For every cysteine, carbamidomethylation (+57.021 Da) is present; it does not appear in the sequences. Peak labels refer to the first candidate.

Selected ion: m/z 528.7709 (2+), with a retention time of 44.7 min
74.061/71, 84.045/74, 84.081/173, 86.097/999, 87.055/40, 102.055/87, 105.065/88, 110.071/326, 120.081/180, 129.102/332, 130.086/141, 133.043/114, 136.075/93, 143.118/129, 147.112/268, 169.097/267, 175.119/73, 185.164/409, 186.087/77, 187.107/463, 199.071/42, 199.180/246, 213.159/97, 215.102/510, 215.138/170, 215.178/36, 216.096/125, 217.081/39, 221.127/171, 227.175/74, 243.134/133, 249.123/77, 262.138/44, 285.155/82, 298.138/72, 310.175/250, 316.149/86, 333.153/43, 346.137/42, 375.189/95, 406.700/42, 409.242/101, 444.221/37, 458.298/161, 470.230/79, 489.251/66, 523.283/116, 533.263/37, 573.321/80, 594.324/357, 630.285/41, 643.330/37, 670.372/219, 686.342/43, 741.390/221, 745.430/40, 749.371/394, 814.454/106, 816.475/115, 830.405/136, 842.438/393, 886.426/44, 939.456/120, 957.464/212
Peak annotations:
147.11	y1 +K
310.18	y2 +Y
409.24	y3 +V
523.28	y4 +N
594.32	y5 +A
741.39	y6 +F
842.44	y7 +T
957.46	y8 +D
215.10	b2 +VD
316.15	b3 +T
129.10	y1-18
130.09	y1-17
939.46	y8-18
470.23	y8-18^2
298.14	b3-18
630.29	b6-18
187.11	a2
285.16	int ANV
333.15	int FAN
74.06	immonium T
84.08	immonium K-17
87.06	immonium N
120.08	immonium F
136.08	immonium Y
Rank 1: VDTFANVYK
Confidence in the match: 99%
Mods: none | Theoretical neutral mass: 1055.5288 Da | Precursor mass error: -1.4 ppm | Share of listed intensity explained: 44% | Protein's organism: Nasonia vitripennis | Observed mass: 1055.527 Da

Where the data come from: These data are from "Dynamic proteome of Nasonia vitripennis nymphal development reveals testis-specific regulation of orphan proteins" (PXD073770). The sample derives from Nasonia vitripennis. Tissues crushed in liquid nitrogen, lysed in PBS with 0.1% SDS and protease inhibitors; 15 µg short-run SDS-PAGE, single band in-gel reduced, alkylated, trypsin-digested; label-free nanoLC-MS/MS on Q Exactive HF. Protease used: trypsin. Mass spectrometer used: Q Exactive HF.